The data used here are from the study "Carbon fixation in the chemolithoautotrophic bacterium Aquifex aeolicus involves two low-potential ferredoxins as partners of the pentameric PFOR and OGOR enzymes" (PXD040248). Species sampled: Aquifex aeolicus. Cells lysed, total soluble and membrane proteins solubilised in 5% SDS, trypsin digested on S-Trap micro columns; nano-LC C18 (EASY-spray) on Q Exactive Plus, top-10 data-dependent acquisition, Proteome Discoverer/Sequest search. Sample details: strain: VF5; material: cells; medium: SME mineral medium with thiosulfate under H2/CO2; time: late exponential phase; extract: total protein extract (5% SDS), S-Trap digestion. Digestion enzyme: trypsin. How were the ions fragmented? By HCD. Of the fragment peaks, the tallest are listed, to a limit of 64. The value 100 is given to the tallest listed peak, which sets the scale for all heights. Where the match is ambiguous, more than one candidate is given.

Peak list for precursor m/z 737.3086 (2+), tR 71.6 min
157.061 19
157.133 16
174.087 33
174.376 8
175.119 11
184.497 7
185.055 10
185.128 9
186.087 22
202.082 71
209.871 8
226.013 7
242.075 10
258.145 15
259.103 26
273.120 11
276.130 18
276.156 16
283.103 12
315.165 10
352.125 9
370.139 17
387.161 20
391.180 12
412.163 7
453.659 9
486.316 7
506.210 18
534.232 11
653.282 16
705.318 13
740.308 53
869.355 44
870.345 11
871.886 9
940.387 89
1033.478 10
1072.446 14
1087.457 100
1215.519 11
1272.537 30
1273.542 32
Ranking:
1. NSGQFAESFDDEK (confident, 99%)
PTMs: none | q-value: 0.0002 | Protein's organism: Aquifex aeolicus | Cleavage: one end was not made by the enzyme | Order taken from the database: N1-S2, E12-K13
Fragment matches: 1087.457 [y9] | 940.387 [y8] | 202.082 [b2] | 740.308 [y6] | 869.355 [y7] | 174.087 [a2] | 1273.542 [y11 iso1] | 1272.537 [y11] | 259.103 [b3] | 186.087 [int(GQ)] | 387.161 [b4] | 506.210 [y4] | 370.139 [b4-NH3] | 276.156 [y2] | 653.282 [y5] | 258.145 [y2-H2O] | 391.180 [y3] | 534.232 [b5] | 273.120 [int(SGQ)] | 1215.519 [y10] | 185.055 [b2-NH3] | 242.075 [b3-NH3]